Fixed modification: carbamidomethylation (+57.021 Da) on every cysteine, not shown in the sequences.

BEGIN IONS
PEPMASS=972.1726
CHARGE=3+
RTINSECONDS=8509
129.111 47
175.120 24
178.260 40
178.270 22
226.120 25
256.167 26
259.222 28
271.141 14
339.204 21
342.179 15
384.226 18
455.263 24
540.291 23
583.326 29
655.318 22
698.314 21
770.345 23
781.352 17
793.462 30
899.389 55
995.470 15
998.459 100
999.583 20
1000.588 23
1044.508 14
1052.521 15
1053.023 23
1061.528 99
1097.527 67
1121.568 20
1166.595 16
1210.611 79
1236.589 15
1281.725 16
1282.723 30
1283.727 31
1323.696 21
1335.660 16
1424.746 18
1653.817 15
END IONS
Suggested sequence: LAAAGAQPIPQGSVNDTILVVEDDEHVR
Posterior probability: 50%
Also possible: LAAAGAQPLPQGSVNDTILVVEDDEHVR (confidence 50%)
Explained peaks, assuming the first: 175.120 -> y1, 540.291 -> y4, 655.318 -> y5, 770.345 -> y6, 899.389 -> y7, 998.459 -> y8, 1097.527 -> y9, 1210.611 -> y10, 1323.696 -> y11, 1424.746 -> y12, 1653.817 -> y14, 1061.528 -> y19^2, 1166.595 -> y21^2, 256.167 -> b3, 384.226 -> b5, 455.263 -> b6, 583.326 -> b7, 793.462 -> b9, 1052.521 -> y19-H2O^2, 1053.023 -> y19-NH3^2, 226.120 -> internal QP, 271.141 -> internal AAAG, 339.204 -> internal QPI

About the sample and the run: Species of origin: Rhizobium etli CFN 42. Recorded for this sample: strain: CFN42; material: bacteroids from root nodules; setting: symbiosis with Phaseolus vulgaris; time: 18 days post-inoculation. Digestion enzyme: trypsin. Instrument: LTQ, HCD.